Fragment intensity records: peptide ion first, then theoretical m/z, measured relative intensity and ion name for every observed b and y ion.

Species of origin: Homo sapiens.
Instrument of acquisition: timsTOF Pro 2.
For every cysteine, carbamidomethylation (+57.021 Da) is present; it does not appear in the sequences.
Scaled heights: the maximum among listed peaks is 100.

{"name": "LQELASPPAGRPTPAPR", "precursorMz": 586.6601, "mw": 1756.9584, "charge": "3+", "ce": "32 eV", "peak_mz": [371.193, 558.817, 602.333, 637.852, 638.362, 642.346, 694.394, 758.915, 822.944], "intensity": [48.8, 38.0, 100.0, 69.5, 39.4, 59.1, 74.2, 47.9, 87.8], "assignment": ["b3", "y11++", "y12++", "y13++", "y6", "b6", "y14++", "y15++", "y16++"]}

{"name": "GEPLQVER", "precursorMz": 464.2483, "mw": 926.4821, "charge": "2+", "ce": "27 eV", "peak_mz": [304.162, 403.230, 531.289, 644.373, 741.425], "intensity": [30.3, 60.3, 96.0, 74.6, 100.0], "assignment": ["y2", "y3", "y4", "y5", "y6"]}

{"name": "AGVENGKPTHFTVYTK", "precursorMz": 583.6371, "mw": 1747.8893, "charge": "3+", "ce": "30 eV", "peak_mz": [379.708, 411.224, 498.761, 510.292, 547.287, 611.335, 611.340, 639.846, 696.867, 758.408, 761.388, 801.899, 810.923, 839.433, 1093.568], "intensity": [79.6, 83.3, 100.0, 64.8, 88.9, 62.4, 46.9, 98.8, 90.7, 75.9, 92.0, 81.5, 75.9, 82.1, 19.1], "assignment": ["y6++", "y3", "y8++", "y4", "y9++", "y10++", "y5", "y11++", "y12++", "y6", "y13++", "b15++", "y14++", "y15++", "y9"]}

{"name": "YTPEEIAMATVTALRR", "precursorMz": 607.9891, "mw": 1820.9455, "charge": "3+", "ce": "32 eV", "peak_mz": [509.795, 545.313, 601.856, 616.389, 666.377, 730.898, 733.340, 779.424], "intensity": [49.1, 46.4, 34.1, 54.7, 32.5, 26.9, 38.4, 100.0], "assignment": ["y9++", "y10++", "y11++", "y5", "y12++", "y13++", "b6", "y14++"]}

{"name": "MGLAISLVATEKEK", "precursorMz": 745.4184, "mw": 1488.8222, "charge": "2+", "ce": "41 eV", "peak_mz": [302.153, 373.190, 486.274, 533.293, 573.307, 634.341, 686.391, 705.378, 804.446, 856.496, 917.530, 1004.562, 1117.646, 1188.683, 1343.724], "intensity": [79.4, 64.0, 64.5, 100.0, 45.8, 86.0, 50.9, 91.1, 60.3, 50.9, 43.0, 16.4, 46.7, 29.4, 21.0], "assignment": ["b3", "b4", "b5", "y4", "b6", "y5", "b7", "y6", "y7", "b9", "y8", "y9", "y10", "y11", "b13"]}

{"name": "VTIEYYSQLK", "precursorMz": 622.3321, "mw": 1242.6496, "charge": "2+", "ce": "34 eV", "peak_mz": [388.255, 475.287, 606.313, 638.351, 801.414, 930.457, 1043.541, 1144.589], "intensity": [49.6, 52.2, 44.9, 27.0, 100.0, 37.2, 75.5, 33.6], "assignment": ["y3", "y4", "b5", "y5", "y6", "y7", "y8", "y9"]}

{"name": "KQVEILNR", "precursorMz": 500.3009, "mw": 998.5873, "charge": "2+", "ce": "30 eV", "peak_mz": [289.162, 356.229, 402.246, 485.272, 515.330, 598.356, 644.373, 743.441, 825.483, 871.500], "intensity": [14.6, 32.2, 39.5, 27.2, 35.9, 23.8, 91.3, 100.0, 2.8, 42.3], "assignment": ["y2", "b3", "y3", "b4", "y4", "b5", "y5", "y6", "b7", "y7"]}

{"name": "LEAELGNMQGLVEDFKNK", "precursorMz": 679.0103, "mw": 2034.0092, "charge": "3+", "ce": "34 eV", "peak_mz": [243.134, 314.171, 443.214, 525.285, 536.319, 556.298, 589.314, 651.346, 654.834, 727.362, 740.367, 780.389, 796.909, 861.430, 879.457, 896.949, 961.470, 992.541, 1049.563, 1177.621, 1308.662, 1479.726], "intensity": [31.5, 45.9, 100.0, 44.9, 29.3, 19.0, 49.2, 17.4, 38.8, 51.7, 56.0, 63.6, 42.5, 30.9, 44.0, 32.7, 33.3, 22.0, 19.6, 30.3, 24.8, 26.3], "assignment": ["b2", "b3", "b4", "y9++", "y4", "b5", "y10++", "y5", "y11++", "b7", "y13++", "y6", "y14++", "y15++", "y7", "y16++", "y17++", "y8", "y9", "y10", "y11", "y13"]}

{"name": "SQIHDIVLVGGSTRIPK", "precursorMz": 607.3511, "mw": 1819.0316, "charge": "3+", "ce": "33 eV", "peak_mz": [614.398, 694.352, 758.452, 793.420, 802.978, 815.473, 906.504], "intensity": [100.0, 86.4, 64.8, 64.8, 79.2, 54.4, 76.8], "assignment": ["y5", "b6", "y7", "b7", "y15++", "y8", "b8"]}

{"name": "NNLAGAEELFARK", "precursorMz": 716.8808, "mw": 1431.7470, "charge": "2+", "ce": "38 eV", "peak_mz": [229.093, 342.177, 413.214, 470.236, 634.404, 670.315, 763.446, 892.489, 1020.547, 1091.584, 1204.668], "intensity": [63.2, 100.0, 63.2, 60.8, 42.2, 54.9, 57.4, 47.1, 56.4, 49.0, 52.9], "assignment": ["b2", "b3", "b4", "b5", "y5", "b7", "y6", "y7", "y9", "y10", "y11"]}